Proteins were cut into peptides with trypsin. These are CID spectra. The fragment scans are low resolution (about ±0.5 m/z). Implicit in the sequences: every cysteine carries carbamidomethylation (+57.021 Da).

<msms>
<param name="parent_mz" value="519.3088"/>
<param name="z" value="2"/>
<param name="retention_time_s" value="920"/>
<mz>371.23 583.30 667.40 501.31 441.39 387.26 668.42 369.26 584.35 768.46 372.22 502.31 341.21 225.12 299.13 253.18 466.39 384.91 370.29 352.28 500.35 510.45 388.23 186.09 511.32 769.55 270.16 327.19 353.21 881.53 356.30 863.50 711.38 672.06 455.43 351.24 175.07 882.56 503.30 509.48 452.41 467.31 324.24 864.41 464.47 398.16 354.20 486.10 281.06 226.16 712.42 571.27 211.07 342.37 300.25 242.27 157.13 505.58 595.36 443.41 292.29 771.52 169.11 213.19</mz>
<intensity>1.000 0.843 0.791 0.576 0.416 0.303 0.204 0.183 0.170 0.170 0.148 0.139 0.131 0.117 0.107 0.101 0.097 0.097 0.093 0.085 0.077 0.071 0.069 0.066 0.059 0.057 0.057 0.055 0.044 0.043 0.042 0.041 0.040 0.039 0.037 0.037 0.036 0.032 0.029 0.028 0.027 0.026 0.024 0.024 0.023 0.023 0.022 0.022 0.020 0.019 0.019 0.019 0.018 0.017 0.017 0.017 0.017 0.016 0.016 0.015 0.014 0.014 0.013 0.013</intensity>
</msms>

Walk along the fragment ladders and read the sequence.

Charge 2+ and m/z 519.3088 put the neutral mass of the precursor at 1036.603 Da.

Reading the y ions from the C-terminus, with water plus a proton (19.018) as the start:
y1 175.07: +156.05 = R
y3 371.23: +196.16 = maybe P + V; order not shown
y4 486.10: +114.87 = D
y5 583.30: +97.20 = P
y6 711.38: +128.08 = K/Q
y7 768.46: +57.08 = G
y8 881.53: +113.07 = L/I
From the final y ion to the whole peptide (MH+): 156.08 = maybe R, or G + V; order not shown

b ions: N-terminus first, starting mass one proton (1.007):
b(n) 270.16: +269.15 = maybe L/I + R; order not shown
b(n) 327.19: +57.03 = G
b(n) 455.43: +128.24 = K/Q
b(n) 667.40: +211.97 = maybe D + P, or L/I + V; order not shown
Gap between the last b ion and the whole peptide (MH+, less water): 352.20 = an unread stretch

These steps get as far as [156.08 Da]LG(K/Q)PD[196.16 Da]R, leaving the gaps open. Each L may be isoleucine.

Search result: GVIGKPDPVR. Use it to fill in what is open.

- GV: calculated 156.090, observed 156.08
- PV: calculated 196.121, observed 196.16
The whole peptide comes to 1036.603 Da, against 1036.603 measured.

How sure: confident
Explained peaks:
- 175.07: y1
- 371.23: y3
- 486.10: y4
- 583.30: y5
- 711.38: y6
- 356.30: y6++
- 768.46: y7
- 384.91: y7++
- 881.53: y8
- 441.39: y8++
- 270.16: b3
- 327.19: b4
- 455.43: b5
- 667.40: b7
- 253.18: b3-NH3
- 299.13: a4
- 510.45: p-H2O++
- 372.22: y3 13C
- 584.35: y5 13C
- 668.42: b7 13C
- 712.42: y6 13C
- 769.55: y7 13C